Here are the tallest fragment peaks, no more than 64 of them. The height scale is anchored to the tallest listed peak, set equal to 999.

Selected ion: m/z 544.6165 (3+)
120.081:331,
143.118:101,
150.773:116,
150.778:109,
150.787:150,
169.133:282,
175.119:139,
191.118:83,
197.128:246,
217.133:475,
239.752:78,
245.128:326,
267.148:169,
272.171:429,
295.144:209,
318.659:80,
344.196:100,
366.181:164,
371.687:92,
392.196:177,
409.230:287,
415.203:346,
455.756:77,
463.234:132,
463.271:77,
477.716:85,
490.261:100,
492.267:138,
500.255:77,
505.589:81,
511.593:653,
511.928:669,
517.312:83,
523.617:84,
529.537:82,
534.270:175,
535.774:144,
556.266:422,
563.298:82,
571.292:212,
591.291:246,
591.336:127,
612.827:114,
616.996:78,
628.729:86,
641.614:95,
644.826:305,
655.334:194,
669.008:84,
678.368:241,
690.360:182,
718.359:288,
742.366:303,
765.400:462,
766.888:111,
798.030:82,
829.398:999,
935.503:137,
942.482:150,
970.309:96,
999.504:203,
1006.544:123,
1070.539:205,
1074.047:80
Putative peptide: VPFFAAGISSVM[Oxidation]HPR
Posterior probability: 0.99
Mods: oxidation on M12; Calculated mass: 1630.8290 Da; Share of listed intensity explained: 84%; Bond coverage: 14 of 14; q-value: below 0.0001; From protein: coproporphyrinogen oxidase (Cpx1, Q9S7V1); Protein's organism: Chlamydomonas reinhardtii; Neutral mass: 1630.828 Da; Residues the ladder does not order: none
Peak labels: 120.081 is imm. F; 169.133 is a2+; 175.119 is y1+; 197.128 is b2+; 217.133 is int. PF-CO; 245.128 is int. PF; 267.148 is int. FF-CO; 272.171 is y2+; 295.144 is int. FF; 344.196 is b3+; 366.181 is int. FFA; 371.687 is y6++; 392.196 is int. PFF; 409.230 is y3+; 415.203 is y7++; 463.234 is y8-NH3++; 492.267 is y4-CH4SO+; 500.255 is y9++; 511.593 is y14+++; 511.928 is y14+++ iso1; 534.270 is int. PFFAA; 535.774 is y10++; 556.266 is y4+; 571.292 is y11++; 591.291 is int. PFFAAG; 591.336 is y5-CH4SO+; 612.827 is y12-CH4SO++; 644.826 is y12++; 655.334 is y5+; 678.368 is y6-CH4SO+; 690.360 is b7+; 718.359 is y13++; 742.366 is y6+; 765.400 is y7-CH4SO+; 766.888 is y14++; 829.398 is y7+; 935.503 is y9-CH4SO+; 942.482 is y8+; 999.504 is y9+; 1006.544 is y10-CH4SO+; 1070.539 is y10+

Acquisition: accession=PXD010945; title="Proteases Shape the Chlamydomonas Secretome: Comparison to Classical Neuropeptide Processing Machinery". Species: Chlamydomonas reinhardtii. Recorded for this sample: material: soluble secretome of mating gametes; extract: SDS-PAGE gel slice, tryptic digest. The proteins underwent trypsin digestion. MS/MS acquired on Orbitrap Fusion.